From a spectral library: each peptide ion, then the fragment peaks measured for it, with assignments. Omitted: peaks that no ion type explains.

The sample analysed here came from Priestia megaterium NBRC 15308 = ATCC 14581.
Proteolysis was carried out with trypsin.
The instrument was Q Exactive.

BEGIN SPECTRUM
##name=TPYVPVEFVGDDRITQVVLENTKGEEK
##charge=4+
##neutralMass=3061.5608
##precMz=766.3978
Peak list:
233.128, 3345 "PY-CO internal" | 258.144, 1537 "y2-H2O" | 261.123, 5464 "PY internal" | 276.155, 1447 "y2" | 326.170, 3838 "PVE internal" | 344.159, 2490 "b3-H2O" |
360.192, 1317 "PYV internal" | 362.170, 10000 "b3" | 433.244, 2474 "a4" | 443.229, 908 "b4-H2O" | 461.239, 2333 "b4" | 462.218, 3857 "y4" |
473.240, 2354 "PVEF internal" | 572.304, 944 "y5-H2O" | 590.311, 869 "y5" | 691.361, 1131 "y6" | 786.386, 1440 "b14-NH3(2+)" | 805.404, 2991 "y7" |
916.438, 674 "y8-H2O" | 917.425, 565 "y8-NH3" | 934.450, 2096 "y8" | 1008.513, 904 "b18(2+)" | 1047.528, 4380 "y9" | 1129.579, 971 "b20(2+)" |
1146.595, 1454 "y10" | 1743.953, 1567 "y15" | 1858.987, 4341 "y16" | 2031.035, 5142 "y18" | 2130.091, 3442 "y19" | 2277.163, 3582 "y20" |
2388.198, 2474 "y21-H2O" | 2406.210, 3101 "y21"
END SPECTRUM
P(correct): 99%